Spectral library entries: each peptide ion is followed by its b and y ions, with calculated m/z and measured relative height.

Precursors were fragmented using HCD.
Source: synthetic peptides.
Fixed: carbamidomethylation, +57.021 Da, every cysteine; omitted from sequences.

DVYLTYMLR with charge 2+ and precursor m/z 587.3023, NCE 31
1) 175.119 [34] = y1
2) 215.103 [52] = b2
3) 288.203 [9] = y2
4) 342.181 [3] = y5++
5) 378.166 [26] = b3
6) 419.243 [12] = y3
7) 480.255 [1] = y7++
8) 491.250 [1] = b4
9) 582.307 [30] = y4
10) 592.298 [2] = b5
11) 683.354 [100] = y5
12) 796.439 [64] = y6
13) 886.401 [1] = b7
14) 959.502 [70] = y7
15) 999.486 [1] = b8

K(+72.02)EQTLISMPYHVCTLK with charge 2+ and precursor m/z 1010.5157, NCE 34
1) 147.113 [41] = y1
2) 260.197 [20] = y2
3) 330.166 [100] = b2
4) 458.225 [92] = b3
5) 559.272 [35] = b4

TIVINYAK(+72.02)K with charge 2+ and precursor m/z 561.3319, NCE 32
1) 147.113 [13] = y1
2) 215.139 [100] = b2
3) 291.168 [1] = y4++
4) 314.207 [27] = b3
5) 347.229 [33] = y2
6) 404.732 [2] = y6++
7) 418.266 [18] = y3
8) 427.292 [2] = b4
9) 454.266 [1] = y7++
10) 488.279 [1] = b8++
11) 581.329 [16] = y4
12) 695.372 [43] = y5
13) 704.398 [1] = b6
14) 808.456 [44] = y6
15) 907.525 [63] = y7
16) 1020.609 [2] = y8

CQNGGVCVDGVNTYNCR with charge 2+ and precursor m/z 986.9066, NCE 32
1) 175.119 [43] = y1
2) 289.096 [57] = b2
3) 335.150 [20] = y2
4) 403.139 [16] = b3
5) 449.193 [61] = y3
6) 517.182 [43] = b5
7) 612.256 [29] = y4
8) 616.251 [6] = b6
9) 713.304 [18] = y5
10) 827.346 [36] = y6
11) 906.891 [11] = y16++
12) 926.415 [9] = y7
13) 983.436 [27] = y8
14) 1098.463 [100] = y9
15) 1357.562 [83] = y11
16) 1570.674 [13] = y14
17) 1684.717 [16] = y15

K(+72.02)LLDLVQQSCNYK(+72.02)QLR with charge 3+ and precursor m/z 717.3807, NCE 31
1) 175.119 [100] = y1
2) 288.203 [20] = y2
3) 308.692 [2] = y4++
4) 314.207 [24] = b2
5) 377.739 [4] = b6++
6) 390.224 [2] = y5++
7) 416.262 [21] = y3
8) 427.292 [16] = b3
9) 447.246 [4] = y6++
10) 542.318 [39] = b4
11) 616.378 [23] = y4
12) 655.403 [34] = b5
13) 754.471 [17] = b6
14) 779.441 [16] = y5
15) 882.529 [4] = b7
16) 893.484 [19] = y6
17) 918.967 [1] = y14++
18) 1010.588 [1] = b8
19) 1534.757 [2] = b12

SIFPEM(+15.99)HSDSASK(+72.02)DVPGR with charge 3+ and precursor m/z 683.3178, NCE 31
1) 165.100 [2] = y3++
2) 175.119 [29] = y1
3) 201.123 [100] = b2
4) 232.140 [1] = y2
5) 329.193 [44] = y3
6) 372.206 [4] = y6++
7) 415.722 [1] = y7++
8) 428.262 [29] = y4
9) 445.245 [3] = b4
10) 543.289 [22] = y5
11) 552.270 [2] = y10++
12) 574.240 [1] = b10++
13) 574.287 [2] = b5
14) 609.758 [3] = b11++
15) 664.315 [3] = y12++
16) 737.833 [5] = y13++
17) 743.405 [16] = y6
18) 802.354 [1] = y14++
19) 830.437 [18] = y7
20) 850.881 [30] = y15++
21) 924.415 [14] = y16++
22) 937.417 [9] = b17++
23) 945.413 [2] = b8
24) 988.506 [5] = y9
25) 1060.440 [1] = b9
26) 1190.565 [4] = y11
27) 1218.510 [1] = b11
28) 1327.624 [3] = y12

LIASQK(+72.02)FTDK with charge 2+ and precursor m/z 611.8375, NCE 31
1) 147.113 [16] = y1
2) 227.175 [59] = b2
3) 262.140 [7] = y2
4) 298.213 [7] = b3
5) 363.187 [15] = y3
6) 419.719 [2] = y6++
7) 498.753 [6] = y8++
8) 510.256 [16] = y4
9) 555.295 [7] = y9++
10) 710.372 [14] = y5
11) 838.430 [12] = y6
12) 925.463 [29] = y7
13) 996.500 [100] = y8
14) 1109.584 [11] = y9

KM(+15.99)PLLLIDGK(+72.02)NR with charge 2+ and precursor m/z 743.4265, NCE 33
1) 175.119 [8] = y1
2) 276.138 [19] = b2
3) 289.162 [1] = y2
4) 387.709 [1] = y6++
5) 486.274 [1] = b4
6) 489.278 [1] = y3
7) 546.299 [41] = y4
8) 599.349 [1] = b10++
9) 599.359 [1] = b5
10) 605.861 [6] = y10++
11) 661.326 [14] = y5
12) 679.379 [1] = y11++
13) 712.443 [3] = b6
14) 774.410 [24] = y6
15) 887.495 [36] = y7
16) 1000.579 [26] = y8
17) 1113.663 [8] = y9
18) 1210.715 [100] = y10
19) 1357.751 [2] = y11

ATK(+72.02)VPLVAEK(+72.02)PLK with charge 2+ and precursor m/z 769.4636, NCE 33
1) 147.113 [2] = y1
2) 173.092 [1] = b2
3) 260.197 [1] = y2
4) 357.250 [13] = y3
5) 373.208 [39] = b3
6) 472.277 [9] = b4
7) 491.284 [2] = b9++
8) 533.829 [4] = y9++
9) 557.366 [13] = y4
10) 682.413 [4] = b6
11) 683.421 [2] = y11++
12) 686.408 [5] = y5
13) 757.445 [10] = y6
14) 856.514 [8] = y7
15) 969.598 [3] = y8
16) 1066.651 [100] = y9
17) 1165.719 [10] = y10
18) 1365.835 [2] = y11

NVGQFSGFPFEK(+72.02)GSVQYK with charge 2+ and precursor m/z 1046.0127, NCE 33
1) 136.074 [5] = imm(Y)
2) 147.113 [12] = y1
3) 214.119 [86] = b2
4) 271.140 [16] = b3
5) 310.176 [33] = y2
6) 399.199 [12] = b4
7) 438.235 [19] = y3
8) 537.303 [15] = y4
9) 546.267 [4] = b5
10) 624.335 [18] = y5
11) 627.822 [7] = y10++
12) 681.357 [54] = y6
13) 690.321 [2] = b7
14) 881.473 [34] = y7
15) 1010.515 [17] = y8
16) 1157.584 [12] = y9
17) 1254.636 [100] = y10
18) 1401.705 [9] = y11
19) 1458.726 [9] = y12
20) 1545.758 [16] = y13
21) 1692.827 [5] = y14

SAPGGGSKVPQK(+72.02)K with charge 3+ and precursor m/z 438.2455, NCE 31
1) 147.113 [18] = y1
2) 159.076 [32] = b2
3) 286.674 [67] = y4++
4) 336.208 [2] = y5++
5) 347.229 [22] = y2
6) 371.198 [1] = b9++
7) 400.255 [1] = y6++
8) 419.725 [1] = b10++
9) 443.771 [1] = y7++
10) 472.282 [2] = y8++
11) 475.287 [10] = y3
12) 500.793 [18] = y9++
13) 529.304 [69] = y10++
14) 572.340 [100] = y4
15) 577.830 [71] = y11++
16) 671.409 [9] = y5
17) 741.389 [1] = b9
18) 799.504 [1] = y6
19) 886.536 [1] = y7
20) 943.557 [1] = y8
21) 1057.600 [3] = y10

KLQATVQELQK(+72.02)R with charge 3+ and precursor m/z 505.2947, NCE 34
1) 175.119 [29] = y1
2) 185.626 [1] = b3++
3) 242.186 [4] = b2
4) 252.150 [3] = y3++
5) 271.668 [3] = b5++
6) 308.692 [9] = y4++
7) 321.203 [1] = b6++
8) 370.245 [11] = b3
9) 373.214 [1] = y5++
10) 375.235 [35] = y2
11) 385.232 [1] = b7++
12) 437.243 [1] = y6++
13) 441.282 [12] = b4
14) 449.753 [2] = b8++
15) 503.294 [100] = y3
16) 542.330 [40] = b5
17) 616.378 [79] = y4
18) 641.398 [37] = b6
19) 745.420 [87] = y5
20) 769.457 [15] = b7
21) 873.479 [29] = y6
22) 898.499 [18] = b8
23) 972.547 [2] = y7
24) 1011.583 [1] = b9
25) 1073.595 [1] = y8
26) 1139.642 [1] = b10